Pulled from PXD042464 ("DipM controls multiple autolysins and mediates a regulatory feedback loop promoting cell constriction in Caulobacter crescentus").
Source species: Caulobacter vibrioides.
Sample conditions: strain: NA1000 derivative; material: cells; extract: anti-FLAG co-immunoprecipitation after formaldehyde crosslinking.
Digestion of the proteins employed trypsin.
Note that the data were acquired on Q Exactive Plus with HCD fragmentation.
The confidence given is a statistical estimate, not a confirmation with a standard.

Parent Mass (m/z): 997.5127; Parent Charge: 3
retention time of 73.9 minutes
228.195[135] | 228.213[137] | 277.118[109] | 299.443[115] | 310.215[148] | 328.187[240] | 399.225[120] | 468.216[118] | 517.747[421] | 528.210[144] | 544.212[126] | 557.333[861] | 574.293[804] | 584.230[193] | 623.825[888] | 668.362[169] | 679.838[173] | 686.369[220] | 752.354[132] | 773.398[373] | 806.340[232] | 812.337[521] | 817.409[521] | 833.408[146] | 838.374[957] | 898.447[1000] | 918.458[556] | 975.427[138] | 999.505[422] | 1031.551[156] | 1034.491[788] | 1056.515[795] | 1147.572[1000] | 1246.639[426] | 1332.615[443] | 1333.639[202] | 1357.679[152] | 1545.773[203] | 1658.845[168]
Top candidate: HSALQDGEPVIVLDAIFEGTPDEPEAIK
How sure: 90%
Elemental formula: C133H208N32O46
Theoretical neutral mass: 2989.4920 Da
Precursor mass error: +8.1 ppm
Share of listed intensity explained: 73%
Cleavages seen: 12 of 27
Protein match: UDP-N-acetylenolpyruvoylglucosamine reductase (murB, B8H085)
Taxon: Caulobacter vibrioides
Residues whose order the peaks leave open: H1-E8, L13-A15, F17-E18, P21-D22, P24-K28
Marked peaks:
ion	m/z
b11	1147.572
y8	898.447
b8	838.374
b12²⁺	623.825
y5	557.333
b11²⁺	574.293
y10	1056.515
b10	1034.491
y12	1332.615
b12	1246.639
y9	999.505
b10²⁺	517.747
b15²⁺	773.398
int. VLD	328.187
y6	686.369
b15	1545.773
y6-H2O	668.362
b16	1658.845
int. VLDA	399.225
b9²⁺	468.216
int. FE	277.118